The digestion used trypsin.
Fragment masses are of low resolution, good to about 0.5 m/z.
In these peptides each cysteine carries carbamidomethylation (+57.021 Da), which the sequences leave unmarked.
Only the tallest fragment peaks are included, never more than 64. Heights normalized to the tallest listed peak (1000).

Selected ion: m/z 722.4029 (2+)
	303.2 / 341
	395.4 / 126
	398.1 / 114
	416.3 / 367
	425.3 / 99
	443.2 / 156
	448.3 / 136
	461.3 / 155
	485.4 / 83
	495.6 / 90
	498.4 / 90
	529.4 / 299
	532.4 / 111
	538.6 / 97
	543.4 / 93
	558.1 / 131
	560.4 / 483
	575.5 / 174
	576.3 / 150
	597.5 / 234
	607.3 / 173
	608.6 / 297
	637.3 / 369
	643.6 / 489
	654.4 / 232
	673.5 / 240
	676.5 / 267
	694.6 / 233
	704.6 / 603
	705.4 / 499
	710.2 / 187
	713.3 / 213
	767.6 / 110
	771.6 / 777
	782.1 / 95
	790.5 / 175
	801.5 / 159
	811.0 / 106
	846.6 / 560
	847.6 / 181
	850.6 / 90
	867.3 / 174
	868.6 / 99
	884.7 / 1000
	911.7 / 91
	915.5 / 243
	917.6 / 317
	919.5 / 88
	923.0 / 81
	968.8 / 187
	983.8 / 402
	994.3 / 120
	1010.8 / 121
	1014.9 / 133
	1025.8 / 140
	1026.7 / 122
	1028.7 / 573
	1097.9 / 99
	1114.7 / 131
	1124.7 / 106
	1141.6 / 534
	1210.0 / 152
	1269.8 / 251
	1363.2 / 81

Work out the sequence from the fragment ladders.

A precursor at m/z 722.4029 with charge 2+ means a neutral mass of 1442.791 Da.

y ions in order from the C-terminus, measured from water plus a proton (19.018):
y2 303.2: +284.2 = tentatively F + H, or H + M(+15.99), or K/Q + R, order unknown
y3 416.3: +113.1 = L/I
y4 529.4: +113.1 = L/I
y5 643.6: +114.2 = N
y6 771.6: +128.0 = K/Q
y7 884.7: +113.1 = L/I
y8 983.8: +99.1 = V
y9 1114.7: +130.9 = M
From the last y ion to the intact peptide (MH+): 329.1 = an open gap

b series, reading in from the N-terminus, initial value a proton (1.007):
b ion 461.3: +460.3 = an open gap
b ion 560.4: +99.1 = V
b ion 673.5: +113.1 = L/I
b ion 801.5: +128.0 = K/Q
b ion 915.5: +114.0 = N
b ion 1028.7: +113.2 = L/I
b ion 1141.6: +112.9 = L/I
b ion 1269.8: +128.2 = K/Q
End of the b ladder to MH+ - H2O: 156.0 = R

Partial sequence: [gap 329.1]MVL(K/Q)NLL(K/Q)R. L stands for leucine or isoleucine, which have the same mass.

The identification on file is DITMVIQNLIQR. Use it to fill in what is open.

- DIT: calculated 329.159, observed 329.1
The whole peptide comes to 1442.792 Da, against 1442.791 measured.

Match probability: 99%
Matched peaks: 303.2 is y2, 416.3 is y3, 443.2 is b4-H2O or y7++, 461.3 is b4, 529.4 is y4, 532.4 is a5, 558.1 is y9++, 560.4 is b5, 608.6 is y10++, 643.6 is y5, 673.5 is b6, 771.6 is y6, 801.5 is b7, 884.7 is y7, 915.5 is b8, 983.8 is y8, 1010.8 is b9-H2O, 1028.7 is b9, 1114.7 is y9, 1124.7 is b10-NH3, 1141.6 is b10, 1269.8 is b11